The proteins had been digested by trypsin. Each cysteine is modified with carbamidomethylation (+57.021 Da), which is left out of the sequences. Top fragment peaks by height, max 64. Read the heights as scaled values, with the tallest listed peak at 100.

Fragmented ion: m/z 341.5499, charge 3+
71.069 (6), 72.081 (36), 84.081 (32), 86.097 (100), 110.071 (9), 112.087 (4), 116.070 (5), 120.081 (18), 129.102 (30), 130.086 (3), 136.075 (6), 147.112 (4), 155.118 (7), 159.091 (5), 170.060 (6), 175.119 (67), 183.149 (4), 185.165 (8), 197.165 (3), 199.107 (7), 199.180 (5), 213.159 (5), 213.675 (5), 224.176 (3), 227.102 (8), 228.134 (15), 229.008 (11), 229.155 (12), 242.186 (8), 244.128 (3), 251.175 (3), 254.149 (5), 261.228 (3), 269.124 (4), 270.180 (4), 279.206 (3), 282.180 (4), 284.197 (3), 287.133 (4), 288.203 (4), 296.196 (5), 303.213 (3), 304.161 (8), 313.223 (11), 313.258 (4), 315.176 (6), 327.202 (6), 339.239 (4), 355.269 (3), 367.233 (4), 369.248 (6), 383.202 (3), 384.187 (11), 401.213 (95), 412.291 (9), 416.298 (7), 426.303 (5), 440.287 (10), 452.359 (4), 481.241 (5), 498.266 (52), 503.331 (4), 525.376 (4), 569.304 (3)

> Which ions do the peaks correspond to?
y1 +R at 175.12, y2 +E at 304.16, y3 +P at 401.21, y4 +P at 498.27, y5 +A at 569.30, b2 +IK at 242.19, b3 +I at 355.27, b5 +VA at 525.38, y2-17 at 287.13, y3-18 at 383.20, y3-17 at 384.19, y4-17 at 481.24, b2-18 at 224.18, int. IV-28 at 185.17, int. PE-28 at 199.11, int. IV at 213.16, int. PE at 227.10, int. IVA at 284.20, int. KIVA at 412.29, immonium V at 72.08, immonium K-17 at 84.08, immonium L/I at 86.10, immonium R-17 at 112.09

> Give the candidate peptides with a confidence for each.
IKIVAPPER [high, 98%]

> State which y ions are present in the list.
y1, y2, y3, y4 and y5.

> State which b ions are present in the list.
b2, b3 and b5.